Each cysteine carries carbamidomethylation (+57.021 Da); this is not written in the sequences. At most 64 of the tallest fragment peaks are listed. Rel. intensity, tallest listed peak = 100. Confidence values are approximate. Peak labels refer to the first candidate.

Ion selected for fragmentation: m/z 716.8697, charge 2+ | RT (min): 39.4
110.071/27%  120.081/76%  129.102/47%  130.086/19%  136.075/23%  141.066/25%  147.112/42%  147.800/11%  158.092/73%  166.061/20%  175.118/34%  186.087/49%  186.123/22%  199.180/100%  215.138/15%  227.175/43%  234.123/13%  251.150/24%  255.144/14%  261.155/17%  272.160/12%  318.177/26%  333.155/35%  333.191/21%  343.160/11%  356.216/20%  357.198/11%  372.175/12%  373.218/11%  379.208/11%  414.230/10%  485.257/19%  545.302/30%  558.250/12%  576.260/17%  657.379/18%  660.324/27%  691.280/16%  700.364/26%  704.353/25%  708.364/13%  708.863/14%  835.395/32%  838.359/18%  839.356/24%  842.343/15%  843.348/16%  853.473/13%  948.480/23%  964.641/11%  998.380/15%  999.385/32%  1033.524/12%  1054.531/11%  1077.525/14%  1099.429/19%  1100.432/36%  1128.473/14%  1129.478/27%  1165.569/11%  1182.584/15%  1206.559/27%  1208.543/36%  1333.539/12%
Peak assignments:
y1 147.112
y2 261.155
y6 704.353
y7 835.395
y8 948.480
y9 1077.525
y10 1206.559
y11^2 660.324
b2 227.175
b3 356.216
b4 485.257
y1-H2O 129.102
y1-NH3 130.086
a2 199.180
prec-NH3^2 708.364
internal-LEE 372.175
prec-NH3^2 iso1 708.863
First choice: LLEEIMGEKENK
Match probability: 99%
Lower-ranked matches: none in contention
Modifications: none | Elemental formula: C61H105N15O22S | Calculated monoisotopic mass: 1431.7279 Da | Mass error: -2.2 ppm | Cleavages seen: 8 of 11 | Source protein: RNA helicase (LOC116288721, A0A6P8H4Y0) | Measured neutral mass: 1431.725 Da
Likely also present: NAFTCFDEEGGGK (2+), giving b2 186.087, y4 318.177, b3 333.155, y6 576.260, y8 838.359, y9 998.380, y10 1099.429

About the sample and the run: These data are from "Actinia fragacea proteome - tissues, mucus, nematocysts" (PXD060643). Species sampled: Actinia fragacea. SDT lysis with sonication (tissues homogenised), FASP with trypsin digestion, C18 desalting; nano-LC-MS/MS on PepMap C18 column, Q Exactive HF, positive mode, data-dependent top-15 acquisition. The sample: material: nematocysts; extract: SDT buffer protein extract, trypsin digest. Proteins were cut into peptides with trypsin. The instrument in this experiment was Q Exactive HF.